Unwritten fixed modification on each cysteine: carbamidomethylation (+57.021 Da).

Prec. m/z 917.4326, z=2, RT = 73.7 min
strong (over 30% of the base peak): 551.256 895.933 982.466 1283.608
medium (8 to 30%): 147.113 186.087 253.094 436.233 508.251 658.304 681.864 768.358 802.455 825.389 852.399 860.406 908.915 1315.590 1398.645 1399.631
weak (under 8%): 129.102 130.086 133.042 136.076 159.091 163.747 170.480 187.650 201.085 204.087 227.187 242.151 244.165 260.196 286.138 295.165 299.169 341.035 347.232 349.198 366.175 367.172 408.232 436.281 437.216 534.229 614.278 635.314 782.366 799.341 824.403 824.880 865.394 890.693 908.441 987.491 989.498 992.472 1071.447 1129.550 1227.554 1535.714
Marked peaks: y1-H2O = 129.102; y1-NH3 = 130.086; immonium C(cam) = 133.042; immonium Y = 136.076; y1 = 147.113; b2 = 186.087; int(HD) = 253.094; y2 = 260.196; b3 = 299.169; y3 = 347.232; int(LHD) = 366.175; a4 = 408.232; b4 = 436.233; int(ALHD) = 437.216; b5 = 551.256; y5 = 635.314; y13^2+ = 768.358; a8 = 824.403; y14^2+ = 824.880; b8 = 852.399; y15^2+ = 860.406; prec-H2O^2+ = 908.441; prec-NH3^2+ = 908.915; y8 = 982.466; y9 = 1129.550; y11 = 1283.608; y12 = 1398.645; y13 = 1535.714
Candidate: [+43.0058]-AALHDPGFPSYCQSLK
Estimated probability: 0.99
Mods: carbamylation on the N-terminus; Calculated mass: 1832.8516 Da; Cleavages seen: 11 of 15; From protein: Bromodomain adjacent to zinc finger domain protein 2A (BAZ2A, Q9UIF9); Location: 906-921

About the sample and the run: The sample was obtained from Homo sapiens. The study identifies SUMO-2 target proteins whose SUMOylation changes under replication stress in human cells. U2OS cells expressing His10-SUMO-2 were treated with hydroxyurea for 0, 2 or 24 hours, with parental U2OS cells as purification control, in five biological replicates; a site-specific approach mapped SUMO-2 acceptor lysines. Conditions of this sample: strain: U2OS; treatment: hydroxyurea; time: 2 h; extract: His10-SUMO-2 conjugate purification (denaturing). Protease for the digest: trypsin. MS/MS fragmentation: HCD.